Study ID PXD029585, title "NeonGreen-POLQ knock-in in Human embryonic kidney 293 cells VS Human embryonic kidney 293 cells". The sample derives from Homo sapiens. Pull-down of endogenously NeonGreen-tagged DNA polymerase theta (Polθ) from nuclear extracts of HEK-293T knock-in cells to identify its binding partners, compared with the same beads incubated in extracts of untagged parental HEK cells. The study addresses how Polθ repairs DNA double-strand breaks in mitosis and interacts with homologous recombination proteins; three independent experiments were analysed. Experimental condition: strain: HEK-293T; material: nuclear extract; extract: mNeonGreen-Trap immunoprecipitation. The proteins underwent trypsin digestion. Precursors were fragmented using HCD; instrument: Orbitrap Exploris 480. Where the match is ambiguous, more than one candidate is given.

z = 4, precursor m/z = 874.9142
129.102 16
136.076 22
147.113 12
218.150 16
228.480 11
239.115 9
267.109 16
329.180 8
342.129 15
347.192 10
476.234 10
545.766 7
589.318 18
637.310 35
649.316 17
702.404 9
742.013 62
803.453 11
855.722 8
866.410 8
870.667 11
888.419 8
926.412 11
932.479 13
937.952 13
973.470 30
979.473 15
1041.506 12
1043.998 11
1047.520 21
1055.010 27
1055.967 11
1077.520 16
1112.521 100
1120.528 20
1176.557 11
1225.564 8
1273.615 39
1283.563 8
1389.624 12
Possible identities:
  HEVERAPEAAAAEREEVAYDPEDETILEEAK - 0.99
Calculated mass: 3495.6278 Da
Error: -0.0 ppm
Share of listed intensity explained: 83%
Backbone bonds with an ion: 18 of 30
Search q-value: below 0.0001
Organism: Homo sapiens
Precursor neutral mass: 3495.628 Da
Identified fragments:
y1: 147.113
y2: 218.150
y3: 347.192
y4: 476.234
y5: 589.318
y6: 702.404
y7: 803.453
y9: 1047.520
y10: 1176.557
y11: 1273.615
y11^2: 637.310
y29^3: 1077.520
y30^3: 1120.528
b2: 267.109
b10^2: 545.766
b16^2: 888.419
b17^2: 937.952
b18^2: 973.470
b18^3: 649.316
b19^2: 1055.010
b20^2: 1112.521
b20^3: 742.013
b22^2: 1225.564
b23^3: 855.722
y1-H2O: 129.102
y3-H2O: 329.180
a2: 239.115
int(DPE): 342.129
immonium Y: 136.076